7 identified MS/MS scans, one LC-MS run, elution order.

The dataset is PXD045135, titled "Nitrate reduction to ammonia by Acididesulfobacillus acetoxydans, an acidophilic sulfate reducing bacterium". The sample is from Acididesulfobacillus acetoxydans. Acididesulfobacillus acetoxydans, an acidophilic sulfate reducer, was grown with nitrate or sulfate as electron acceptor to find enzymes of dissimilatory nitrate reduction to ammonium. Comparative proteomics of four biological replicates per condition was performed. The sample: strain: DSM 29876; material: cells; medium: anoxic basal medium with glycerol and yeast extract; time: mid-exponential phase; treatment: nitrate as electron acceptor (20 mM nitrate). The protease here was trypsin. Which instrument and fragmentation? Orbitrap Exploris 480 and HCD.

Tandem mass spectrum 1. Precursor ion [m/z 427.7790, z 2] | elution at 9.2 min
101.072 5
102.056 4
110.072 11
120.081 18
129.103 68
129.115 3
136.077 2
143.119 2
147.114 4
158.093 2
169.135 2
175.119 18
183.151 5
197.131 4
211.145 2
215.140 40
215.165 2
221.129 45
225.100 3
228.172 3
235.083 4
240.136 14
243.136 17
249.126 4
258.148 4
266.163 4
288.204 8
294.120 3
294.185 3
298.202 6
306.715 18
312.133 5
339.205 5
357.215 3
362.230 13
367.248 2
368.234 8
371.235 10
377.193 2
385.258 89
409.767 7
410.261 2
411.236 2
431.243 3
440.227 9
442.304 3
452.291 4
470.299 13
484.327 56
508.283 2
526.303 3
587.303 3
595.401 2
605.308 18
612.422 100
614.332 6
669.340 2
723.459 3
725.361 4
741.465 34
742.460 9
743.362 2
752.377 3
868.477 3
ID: LEKVPLR, very high, 99%
Matched intensity: 65%
Protein: Dihydropteroate synthase (DEACI_0549, A0A8S0Y1S9)
Peak identities:
101.072 5 ?
102.056 4 imm. E
110.072 11 ?
120.081 18 ?
129.103 68 ?
129.115 3 imm. R
136.077 2 ?
143.119 2 ?
147.114 4 ?
158.093 2 y1-NH3
169.135 2 internal VP-CO
175.119 18 y1
183.151 5 internal PL-CO
197.131 4 internal VP
211.145 2 internal PL
215.140 40 a2
215.165 2 ?
221.129 45 ?
225.100 3 ?
228.172 3 internal KV
235.083 4 ?
240.136 14 internal EK-H2O
243.136 17 b2
249.126 4 ?
258.148 4 internal EK
266.163 4 ?
288.204 8 y2
294.120 3 ?
294.185 3 ?
298.202 6 y5-NH3 2+
306.715 18 y5 2+
312.133 5 ?
339.205 5 internal EKV-H2O
357.215 3 internal EKV
362.230 13 y6-H2O 2+
367.248 2 y3-H2O
368.234 8 y3-NH3
371.235 10 b3
377.193 2 ?
385.258 89 y3
409.767 7 ?
410.261 2 ?
411.236 2 ?
431.243 3 ?
440.227 9 ?
442.304 3 a4
452.291 4 b4-H2O
470.299 13 b4
484.327 56 y4
508.283 2 ?
526.303 3 ?
587.303 3 ?
595.401 2 y5-NH3
605.308 18 ?
612.422 100 y5
614.332 6 ?
669.340 2 ?
723.459 3 y6-H2O
725.361 4 ?
741.465 34 y6
742.460 9 ?
743.362 2 ?
752.377 3 ?
868.477 3 ?

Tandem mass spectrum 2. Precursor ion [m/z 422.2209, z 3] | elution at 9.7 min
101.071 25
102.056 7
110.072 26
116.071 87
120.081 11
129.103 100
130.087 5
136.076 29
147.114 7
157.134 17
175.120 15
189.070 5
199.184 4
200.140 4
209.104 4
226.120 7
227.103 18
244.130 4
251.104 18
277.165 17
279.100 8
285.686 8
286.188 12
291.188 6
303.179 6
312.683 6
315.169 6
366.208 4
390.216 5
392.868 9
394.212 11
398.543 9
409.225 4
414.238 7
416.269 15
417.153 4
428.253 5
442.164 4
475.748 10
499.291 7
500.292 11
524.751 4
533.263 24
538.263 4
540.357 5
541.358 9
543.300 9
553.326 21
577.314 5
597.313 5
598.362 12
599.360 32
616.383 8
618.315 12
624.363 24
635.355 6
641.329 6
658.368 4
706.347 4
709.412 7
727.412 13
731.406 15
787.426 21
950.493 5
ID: AKDYYAHLQR, very high, 99%
Matched intensity: 35%
Protein: Protein GrpE (grpE, A0A8S0VVF0)
Peak identities:
101.071 25 imm. Q
102.056 7 ?
110.072 26 imm. H
116.071 87 ?
120.081 11 ?
129.103 100 ?
130.087 5 ?
136.076 29 imm. Y
147.114 7 ?
157.134 17 ?
175.120 15 y1
189.070 5 ?
199.184 4 ?
200.140 4 b2
209.104 4 ?
226.120 7 ?
227.103 18 ?
244.130 4 ?
251.104 18 ?
277.165 17 y4 2+
279.100 8 ?
285.686 8 ?
286.188 12 ?
291.188 6 ?
303.179 6 y2
312.683 6 y5 2+
315.169 6 b3
366.208 4 ?
390.216 5 ?
392.868 9 ?
394.212 11 y6 2+
398.543 9 y9 3+
409.225 4 ?
414.238 7 ?
416.269 15 y3
417.153 4 ?
428.253 5 ?
442.164 4 internal DYY
475.748 10 y7 2+
499.291 7 ?
500.292 11 ?
524.751 4 y8-NH3 2+
533.263 24 y8 2+
538.263 4 ?
540.357 5 ?
541.358 9 ?
543.300 9 ?
553.326 21 y4
577.314 5 ?
597.313 5 y9 2+
598.362 12 ?
599.360 32 ?
616.383 8 ?
618.315 12 ?
624.363 24 y5
635.355 6 ?
641.329 6 ?
658.368 4 ?
706.347 4 ?
709.412 7 ?
727.412 13 ?
731.406 15 ?
787.426 21 y6
950.493 5 y7
Further peaks fit a co-eluting peptide: ALKDAVQP (2+, m/z 421.24): y1 116.071, y2 244.130, y4 414.238, b4 428.253, b5 499.291, b6 598.362

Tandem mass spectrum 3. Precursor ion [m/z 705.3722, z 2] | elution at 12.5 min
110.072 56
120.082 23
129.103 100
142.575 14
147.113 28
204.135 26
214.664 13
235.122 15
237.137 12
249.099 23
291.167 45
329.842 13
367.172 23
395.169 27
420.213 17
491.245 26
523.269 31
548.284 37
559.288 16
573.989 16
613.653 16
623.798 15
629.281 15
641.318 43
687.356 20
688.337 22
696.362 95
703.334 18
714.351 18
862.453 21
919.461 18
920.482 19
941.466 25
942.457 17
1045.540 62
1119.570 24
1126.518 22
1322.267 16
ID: LRYDGWKAEGSK, high, 90%
Matched intensity: 41%
Protein: Trimethylamine methyltransferase MttB (DEACI_1266, A0A8S0VWA2)
Peak identities:
110.072 56 ?
120.082 23 ?
129.103 100 y1-H2O
142.575 14 ?
147.113 28 y1
204.135 26 ?
214.664 13 ?
235.122 15 ?
237.137 12 ?
249.099 23 ?
291.167 45 y3
329.842 13 ?
367.172 23 ?
395.169 27 ?
420.213 17 y4
491.245 26 y5
523.269 31 ?
548.284 37 b4
559.288 16 ?
573.989 16 ?
613.653 16 ?
623.798 15 b11-NH3 2+
629.281 15 ?
641.318 43 ?
687.356 20 ?
688.337 22 ?
696.362 95 parent-H2O 2+
703.334 18 ?
714.351 18 ?
862.453 21 y8
919.461 18 b7
920.482 19 ?
941.466 25 ?
942.457 17 ?
1045.540 62 ?
1119.570 24 b9
1126.518 22 ?
1322.267 16 ?

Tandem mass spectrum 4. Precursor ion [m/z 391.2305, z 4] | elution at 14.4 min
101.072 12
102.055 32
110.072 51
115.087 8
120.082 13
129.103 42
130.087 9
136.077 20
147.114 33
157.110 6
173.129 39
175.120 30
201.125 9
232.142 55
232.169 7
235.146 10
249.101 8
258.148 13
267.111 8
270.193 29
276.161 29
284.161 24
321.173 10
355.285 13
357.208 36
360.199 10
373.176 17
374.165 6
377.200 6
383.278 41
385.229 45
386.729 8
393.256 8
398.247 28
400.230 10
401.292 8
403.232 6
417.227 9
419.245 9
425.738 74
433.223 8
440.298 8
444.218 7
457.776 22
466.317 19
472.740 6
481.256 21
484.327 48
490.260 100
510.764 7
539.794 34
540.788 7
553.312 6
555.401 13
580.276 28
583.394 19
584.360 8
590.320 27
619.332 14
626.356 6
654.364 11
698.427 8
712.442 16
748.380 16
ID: RLITVEHIRPDGR, very high, 99%
Matched intensity: 61%
Protein: Polyribonucleotide nucleotidyltransferase (pnp, A0A8S0WH99)
Peak identities:
101.072 12 ?
102.055 32 imm. E
110.072 51 imm. H
115.087 8 ?
120.082 13 ?
129.103 42 ?
130.087 9 ?
136.077 20 ?
147.114 33 ?
157.110 6 y1-H2O
173.129 39 internal TV-CO
175.120 30 y1
201.125 9 internal TV
232.142 55 y2
232.169 7 ?
235.146 10 ?
249.101 8 internal EH-H2O
258.148 13 ?
267.111 8 internal EH
270.193 29 b2
276.161 29 ?
284.161 24 y7 3+
321.173 10 ?
355.285 13 a3
357.208 36 y6 2+
360.199 10 y9 3+
373.176 17 ?
374.165 6 ?
377.200 6 ?
383.278 41 b3
385.229 45 ?
386.729 8 parent-H2O 4+
393.256 8 ?
398.247 28 ?
400.230 10 ?
401.292 8 ?
403.232 6 ?
417.227 9 y7-NH3 2+
419.245 9 ?
425.738 74 y7 2+
433.223 8 ?
440.298 8 ?
444.218 7 y4
457.776 22 ?
466.317 19 b4-H2O
472.740 6 ?
481.256 21 y8-H2O 2+
484.327 48 b4
490.260 100 y8 2+
510.764 7 ?
539.794 34 y9 2+
540.788 7 ?
553.312 6 ?
555.401 13 a5
580.276 28 ?
583.394 19 b5
584.360 8 ?
590.320 27 y10 2+
619.332 14 ?
626.356 6 ?
654.364 11 ?
698.427 8 ?
712.442 16 b6
748.380 16 ?

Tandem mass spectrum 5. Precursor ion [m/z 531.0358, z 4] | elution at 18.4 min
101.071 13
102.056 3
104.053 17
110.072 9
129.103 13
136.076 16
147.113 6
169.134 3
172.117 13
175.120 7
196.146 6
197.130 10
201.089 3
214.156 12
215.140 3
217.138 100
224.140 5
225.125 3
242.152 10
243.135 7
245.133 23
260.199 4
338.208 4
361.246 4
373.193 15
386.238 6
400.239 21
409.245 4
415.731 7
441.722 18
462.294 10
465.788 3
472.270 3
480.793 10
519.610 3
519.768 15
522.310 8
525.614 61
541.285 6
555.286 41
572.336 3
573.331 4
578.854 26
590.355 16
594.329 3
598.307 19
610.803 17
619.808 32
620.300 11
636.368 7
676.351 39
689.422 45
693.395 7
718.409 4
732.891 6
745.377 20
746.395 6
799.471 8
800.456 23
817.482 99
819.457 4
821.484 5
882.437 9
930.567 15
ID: TSLAQEGYDPVYGARPLKR, high, 90%
Matched intensity: 9%
Protein: Chaperone protein ClpB (clpB, A0A8S0WGE1)
Peak identities:
101.071 13 imm. Q
102.056 3 imm. E
104.053 17 ?
110.072 9 ?
129.103 13 ?
136.076 16 imm. Y
147.113 6 ?
169.134 3 ?
172.117 13 ?
175.120 7 y1
196.146 6 ?
197.130 10 ?
201.089 3 ?
214.156 12 ?
215.140 3 ?
217.138 100 ?
224.140 5 ?
225.125 3 ?
242.152 10 ?
243.135 7 ?
245.133 23 ?
260.199 4 ?
338.208 4 ?
361.246 4 ?
373.193 15 ?
386.238 6 y10 3+
400.239 21 ?
409.245 4 ?
415.731 7 ?
441.722 18 ?
462.294 10 ?
465.788 3 ?
472.270 3 ?
480.793 10 y8 2+
519.610 3 ?
519.768 15 ?
522.310 8 ?
525.614 61 ?
541.285 6 ?
555.286 41 ?
572.336 3 ?
573.331 4 ?
578.854 26 y10 2+
590.355 16 ?
594.329 3 ?
598.307 19 ?
610.803 17 ?
619.808 32 ?
620.300 11 ?
636.368 7 y11 2+
676.351 39 ?
689.422 45 ?
693.395 7 ?
718.409 4 ?
732.891 6 ?
745.377 20 ?
746.395 6 ?
799.471 8 ?
800.456 23 ?
817.482 99 ?
819.457 4 ?
821.484 5 ?
882.437 9 ?
930.567 15 ?
Further peaks fit a co-eluting peptide: MIQVQTTLK (2+, m/z 531.31): y1 147.113, b2 245.133, y2 260.199, y3 361.246, b3 373.193, y4 462.294, y5 590.355, y6 689.422, y7 817.482, y8 930.567

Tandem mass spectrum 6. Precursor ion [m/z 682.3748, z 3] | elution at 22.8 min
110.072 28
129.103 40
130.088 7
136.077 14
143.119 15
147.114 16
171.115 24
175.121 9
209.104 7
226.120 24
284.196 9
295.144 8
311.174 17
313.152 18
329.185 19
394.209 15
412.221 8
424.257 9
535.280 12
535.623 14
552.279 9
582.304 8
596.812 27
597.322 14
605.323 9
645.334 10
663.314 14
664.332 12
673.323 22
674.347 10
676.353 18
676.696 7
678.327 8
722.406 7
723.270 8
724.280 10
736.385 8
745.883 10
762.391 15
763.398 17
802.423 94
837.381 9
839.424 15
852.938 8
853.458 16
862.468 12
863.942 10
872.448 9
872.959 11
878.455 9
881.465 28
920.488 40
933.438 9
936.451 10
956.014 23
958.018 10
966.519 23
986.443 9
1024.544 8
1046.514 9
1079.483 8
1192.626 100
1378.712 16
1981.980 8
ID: IGIGTPQSVPAGKYAEESLK, very high, 99%
Matched intensity: 57%
Protein: Molybdate-binding periplasmic protein (DEACI_0084, A0A8S0WDQ9)
Peak identities:
110.072 28 ?
129.103 40 y1-H2O
130.088 7 y1-NH3
136.077 14 imm. Y
143.119 15 a2
147.114 16 y1
171.115 24 b2
175.121 9 ?
209.104 7 ?
226.120 24 internal PQ
284.196 9 b3
295.144 8 internal PQS-H2O
311.174 17 ?
313.152 18 internal PQS
329.185 19 internal GIGT
394.209 15 ?
412.221 8 internal PQSV
424.257 9 b5-H2O
535.280 12 ?
535.623 14 ?
552.279 9 ?
582.304 8 ?
596.812 27 y11 2+
597.322 14 ?
605.323 9 y5
645.334 10 ?
663.314 14 ?
664.332 12 ?
673.323 22 ?
674.347 10 ?
676.353 18 y6
676.696 7 parent-NH3 3+
678.327 8 ?
722.406 7 ?
723.270 8 ?
724.280 10 ?
736.385 8 b8-H2O
745.883 10 ?
762.391 15 ?
763.398 17 ?
802.423 94 y15 2+
837.381 9 ?
839.424 15 y7
852.938 8 y16 2+
853.458 16 ?
862.468 12 ?
863.942 10 ?
872.448 9 y17-H2O 2+
872.959 11 y17-NH3 2+
878.455 9 ?
881.465 28 y17 2+
920.488 40 ?
933.438 9 ?
936.451 10 ?
956.014 23 ?
958.018 10 y19-NH3 2+
966.519 23 y19 2+
986.443 9 ?
1024.544 8 y9
1046.514 9 ?
1079.483 8 ?
1192.626 100 y11
1378.712 16 y13
1981.980 8 ?

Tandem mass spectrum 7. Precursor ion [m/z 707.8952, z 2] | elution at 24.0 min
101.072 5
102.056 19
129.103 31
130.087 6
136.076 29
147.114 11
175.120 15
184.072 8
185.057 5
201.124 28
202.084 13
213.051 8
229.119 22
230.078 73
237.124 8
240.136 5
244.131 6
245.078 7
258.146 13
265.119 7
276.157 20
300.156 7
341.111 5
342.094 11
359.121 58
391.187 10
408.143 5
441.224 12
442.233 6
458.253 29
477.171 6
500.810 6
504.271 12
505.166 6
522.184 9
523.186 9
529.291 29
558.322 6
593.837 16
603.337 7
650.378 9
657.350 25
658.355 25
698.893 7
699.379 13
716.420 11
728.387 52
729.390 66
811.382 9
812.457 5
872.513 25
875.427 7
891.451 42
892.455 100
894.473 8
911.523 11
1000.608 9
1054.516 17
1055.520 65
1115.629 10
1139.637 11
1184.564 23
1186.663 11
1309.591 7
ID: DLADKGVLVLDEK, very high, 99%
Matched intensity: 29%
Protein: Isoleucine--tRNA ligase (ileS, A0A8S0W560)
Peak identities:
101.072 5 ?
102.056 19 imm. E
129.103 31 y1-H2O
130.087 6 y1-NH3
136.076 29 ?
147.114 11 y1
175.120 15 ?
184.072 8 ?
185.057 5 ?
201.124 28 a2
202.084 13 ?
213.051 8 ?
229.119 22 b2
230.078 73 ?
237.124 8 ?
240.136 5 ?
244.131 6 ?
245.078 7 ?
258.146 13 y2-H2O
265.119 7 ?
276.157 20 y2
300.156 7 b3
341.111 5 ?
342.094 11 ?
359.121 58 ?
391.187 10 y3
408.143 5 ?
441.224 12 ?
442.233 6 ?
458.253 29 ?
477.171 6 ?
500.810 6 y9 2+
504.271 12 y4
505.166 6 ?
522.184 9 ?
523.186 9 ?
529.291 29 ?
558.322 6 y10 2+
593.837 16 y11 2+
603.337 7 y5
650.378 9 y12 2+
657.350 25 ?
658.355 25 ?
698.893 7 parent-H2O 2+
699.379 13 b7
716.420 11 y6
728.387 52 ?
729.390 66 ?
811.382 9 ?
812.457 5 b8
872.513 25 y8
875.427 7 ?
891.451 42 ?
892.455 100 ?
894.473 8 ?
911.523 11 b9
1000.608 9 y9
1054.516 17 ?
1055.520 65 ?
1115.629 10 y10
1139.637 11 b11
1184.564 23 ?
1186.663 11 y11
1309.591 7 ?
Further peaks fit a co-eluting peptide: NDEYYAQAPWR (2+, m/z 706.82): y1 175.120, b2 230.078, b3 359.121, y3 458.253, b4 522.184, y4 529.291, y5 657.350, y6 728.387, y7 891.451, y8 1054.516